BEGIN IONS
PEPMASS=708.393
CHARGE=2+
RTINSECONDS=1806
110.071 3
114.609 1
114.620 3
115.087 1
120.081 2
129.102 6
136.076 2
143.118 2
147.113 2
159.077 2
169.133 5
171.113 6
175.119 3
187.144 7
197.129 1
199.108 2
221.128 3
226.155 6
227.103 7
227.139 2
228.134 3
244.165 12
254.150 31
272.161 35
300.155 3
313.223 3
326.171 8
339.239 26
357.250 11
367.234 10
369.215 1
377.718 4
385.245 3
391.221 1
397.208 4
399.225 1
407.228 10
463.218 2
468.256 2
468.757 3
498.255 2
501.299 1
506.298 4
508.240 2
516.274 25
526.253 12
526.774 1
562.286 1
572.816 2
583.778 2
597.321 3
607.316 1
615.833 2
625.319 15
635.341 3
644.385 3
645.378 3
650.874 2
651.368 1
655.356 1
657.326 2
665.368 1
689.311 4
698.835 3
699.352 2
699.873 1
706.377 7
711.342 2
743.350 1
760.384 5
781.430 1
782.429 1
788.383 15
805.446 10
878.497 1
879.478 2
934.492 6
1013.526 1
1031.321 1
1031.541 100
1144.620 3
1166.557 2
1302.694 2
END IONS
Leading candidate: LGTIPEVAEVYPK
Posterior probability: 0.99
Modified residues: none; Molecular formula: C66H106N14O20; Theoretical neutral mass: 1414.7708 Da; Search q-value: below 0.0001; Organism: Akkermansia muciniphila; Neutral mass: 1414.771 Da; Order not fixed by the main ion series: none
Fragment matches:
| m/z | ion |
|---|---|
| 129.102 | y1-H2O |
| 136.076 | imm(Y) |
| 143.118 | a2 |
| 147.113 | y1 |
| 159.077 | internal GT |
| 171.113 | b2 |
| 199.108 | internal PE-CO |
| 226.155 | y2-H2O |
| 227.103 | internal PE |
| 227.139 | y2-NH3 |
| 244.165 | y2 |
| 254.150 | b3-H2O |
| 272.161 | b3 |
| 300.155 | internal EVA |
| 326.171 | internal PEV |
| 357.250 | a4 |
| 367.234 | b4-H2O |
| 369.215 | internal GTIP |
| 385.245 | b4 |
| 397.208 | internal PEVA |
| 399.225 | internal VAEV |
| 407.228 | y3 |
| 463.218 | internal AEVY |
| 506.298 | y4 |
| 516.274 | y9++ |
| 526.253 | internal PEVAE |
| 572.816 | y10++ |
| 625.319 | internal PEVAEV |
| 635.341 | y5 |
| 699.873 | parent-NH3++ |
| 706.377 | y6 |
| 805.446 | y7 |
| 934.492 | y8 |
| 1013.526 | y9-H2O |
| 1031.541 | y9 |
| 1144.620 | y10 |
| 1302.694 | y12 |

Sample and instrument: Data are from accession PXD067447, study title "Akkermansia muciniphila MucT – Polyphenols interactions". Organism: Akkermansia muciniphila ATCC BAA-835. Sample details: strain: MucT (ATCC BAA-835); material: cells; medium: basal medium; treatment: vehicle control; time: 21 h. The digesting enzyme was trypsin. Spectra were acquired by HCD fragmentation; the instrument was Orbitrap Exploris 480.